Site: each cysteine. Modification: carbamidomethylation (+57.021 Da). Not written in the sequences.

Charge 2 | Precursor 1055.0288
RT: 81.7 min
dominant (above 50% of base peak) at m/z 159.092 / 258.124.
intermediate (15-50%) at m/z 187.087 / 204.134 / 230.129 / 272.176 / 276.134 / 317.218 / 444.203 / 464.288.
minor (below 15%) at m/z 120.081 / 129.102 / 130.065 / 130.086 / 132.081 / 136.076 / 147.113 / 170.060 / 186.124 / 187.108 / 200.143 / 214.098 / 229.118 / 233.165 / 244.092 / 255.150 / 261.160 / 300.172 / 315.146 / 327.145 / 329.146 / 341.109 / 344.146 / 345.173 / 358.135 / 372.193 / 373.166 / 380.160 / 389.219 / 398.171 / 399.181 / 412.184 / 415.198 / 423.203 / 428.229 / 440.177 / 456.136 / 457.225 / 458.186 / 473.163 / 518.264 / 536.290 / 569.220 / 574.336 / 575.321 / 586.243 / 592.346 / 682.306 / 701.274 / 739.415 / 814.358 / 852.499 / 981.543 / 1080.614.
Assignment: AWWLDQNDVELFQFIGK
Probability correct: 98%
Modifications: none
Chemical formula: C101H141N23O27
Monoisotopic mass: 2108.0367 Da
Protein's organism: Treponema denticola
Labelled peaks:
W immonium 159.09
b2 258.12
y2 204.13
y4 464.29
a2 230.13
internal FQ 276.13
y3 317.22
internal WL-CO 272.18
b3 444.20
F immonium 120.08
y6 739.42
y1-H2O 129.10
internal LFQ 389.22
y5 592.35
y1 147.11
internal FQF 423.20
y5-NH3 575.32
internal WLD 415.20
internal DQND 473.16
y7 852.50
internal WL 300.17
y8 981.54
y2-H2O 186.12
internal DQ 244.09
internal LF-CO 233.17
internal WW 373.17
internal DQN 358.14
internal NDVE 458.19
internal LFQF 536.29
y1-NH3 130.09
internal NDV 329.15
internal LD 229.12
internal LF 261.16
internal DVE 344.15
internal WW-CO 345.17
y2-NH3 187.11
y9 1080.61
internal ELFQ 518.26

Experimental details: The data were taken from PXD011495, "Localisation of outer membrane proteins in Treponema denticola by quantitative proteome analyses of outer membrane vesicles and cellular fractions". The sample was obtained from Treponema denticola ATCC 35405. Conditions of this sample: strain: ATCC 35405. Cleavage enzyme: trypsin. Fragmentation was carried out by HCD, with Q Exactive as the instrument.